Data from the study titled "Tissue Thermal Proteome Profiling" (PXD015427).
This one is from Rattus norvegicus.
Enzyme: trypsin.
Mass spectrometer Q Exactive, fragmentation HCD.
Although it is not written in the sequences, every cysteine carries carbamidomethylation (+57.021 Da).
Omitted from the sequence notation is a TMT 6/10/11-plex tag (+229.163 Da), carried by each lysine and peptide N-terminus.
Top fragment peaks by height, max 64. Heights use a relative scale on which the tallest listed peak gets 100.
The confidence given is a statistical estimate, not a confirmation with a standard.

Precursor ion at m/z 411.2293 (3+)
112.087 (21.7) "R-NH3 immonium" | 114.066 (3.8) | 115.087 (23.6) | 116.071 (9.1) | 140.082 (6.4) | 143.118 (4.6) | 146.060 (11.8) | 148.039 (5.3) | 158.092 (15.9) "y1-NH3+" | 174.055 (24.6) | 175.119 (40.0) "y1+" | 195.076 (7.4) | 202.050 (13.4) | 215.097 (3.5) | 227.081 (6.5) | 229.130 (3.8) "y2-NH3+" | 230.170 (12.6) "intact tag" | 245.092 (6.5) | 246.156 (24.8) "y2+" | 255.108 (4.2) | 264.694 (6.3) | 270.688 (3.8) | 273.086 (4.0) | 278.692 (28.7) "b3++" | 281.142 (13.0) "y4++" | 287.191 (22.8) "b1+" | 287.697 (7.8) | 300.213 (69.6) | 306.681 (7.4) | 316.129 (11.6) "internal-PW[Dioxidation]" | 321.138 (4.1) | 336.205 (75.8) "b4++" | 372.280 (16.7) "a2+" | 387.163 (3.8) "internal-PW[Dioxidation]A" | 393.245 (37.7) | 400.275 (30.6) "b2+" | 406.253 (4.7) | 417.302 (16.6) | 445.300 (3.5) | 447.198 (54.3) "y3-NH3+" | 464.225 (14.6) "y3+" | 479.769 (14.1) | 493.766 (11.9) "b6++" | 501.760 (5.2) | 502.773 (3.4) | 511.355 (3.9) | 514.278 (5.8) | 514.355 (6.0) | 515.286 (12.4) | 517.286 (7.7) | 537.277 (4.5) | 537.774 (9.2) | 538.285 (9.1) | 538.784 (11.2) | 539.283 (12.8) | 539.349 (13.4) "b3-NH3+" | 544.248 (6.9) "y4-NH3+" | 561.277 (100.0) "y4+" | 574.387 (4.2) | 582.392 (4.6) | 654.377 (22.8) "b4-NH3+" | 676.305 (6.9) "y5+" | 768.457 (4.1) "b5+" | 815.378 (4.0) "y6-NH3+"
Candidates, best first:
1. GLRDPW[Dioxidation]AR | 90%
Modifications: dioxidation on W6; Molecular formula: C51[13C]4H87N16[15N]O15; Calculated mass: 1230.6672 Da; Precursor mass error: -0.9 ppm; Share of listed intensity explained: 58%; Cleavages seen: 7 of 7; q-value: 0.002; Precursor neutral mass: 1230.666 Da; Order taken from the database: none